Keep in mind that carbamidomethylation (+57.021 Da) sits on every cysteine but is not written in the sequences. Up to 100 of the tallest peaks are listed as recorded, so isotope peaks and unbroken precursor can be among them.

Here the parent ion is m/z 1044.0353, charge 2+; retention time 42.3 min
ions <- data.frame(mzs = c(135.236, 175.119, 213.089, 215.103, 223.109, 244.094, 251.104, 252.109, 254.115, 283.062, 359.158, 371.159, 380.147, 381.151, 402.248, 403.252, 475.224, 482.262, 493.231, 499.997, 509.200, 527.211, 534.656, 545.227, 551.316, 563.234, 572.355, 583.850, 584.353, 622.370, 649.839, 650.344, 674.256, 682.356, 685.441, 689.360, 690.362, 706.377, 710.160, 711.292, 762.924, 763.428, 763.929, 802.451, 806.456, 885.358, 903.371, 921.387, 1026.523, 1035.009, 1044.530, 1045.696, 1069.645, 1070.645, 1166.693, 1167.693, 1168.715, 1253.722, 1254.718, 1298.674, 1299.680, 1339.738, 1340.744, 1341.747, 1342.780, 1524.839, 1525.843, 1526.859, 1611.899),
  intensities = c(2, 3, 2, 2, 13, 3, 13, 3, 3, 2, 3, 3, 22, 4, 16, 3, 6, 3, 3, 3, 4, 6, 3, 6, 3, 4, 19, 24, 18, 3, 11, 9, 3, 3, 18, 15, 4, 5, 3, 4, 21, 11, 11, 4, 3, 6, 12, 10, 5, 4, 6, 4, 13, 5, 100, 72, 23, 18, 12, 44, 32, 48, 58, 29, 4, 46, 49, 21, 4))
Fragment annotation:
175.119  y1 +R
402.248  y4 +GGL
572.355  y6 +GL
685.441  y7 +L
1069.645  y11
1166.693  y12 +P
583.850  y12^2
1253.722  y13 +S
1340.744  y14 +S
1524.839  y16 +PS
762.924  y16^2
1611.899  y17 +S
806.456  y17^2
215.103  b2 +VD
563.234  b6
921.387  b10
371.159  b4-18
545.227  b6-18
903.371  b10-18
359.158  internal SSSP
482.262  internal PPTSV
403.252  y4 M+1
584.353  y12^2 M+1
763.428  y16^2 M+1
763.929  y16^2 M+2
1070.645  y11 M+1
1167.693  y12 M+1
1254.718  y13 M+1
1341.747  y14 M+1
1525.843  y16 M+1
1526.859  y16 M+2
Candidate sequences:
* VDSSSSPSSSPPTSVLGLGGLR, 99%
Modifications: none | Precursor error: +0.9 ppm | Residues the ladder does not order: V1-D2, P7-S8, P12-V15, G17-L18, G19-L21

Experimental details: Sample: Homo sapiens. Fragmentation type: HCD.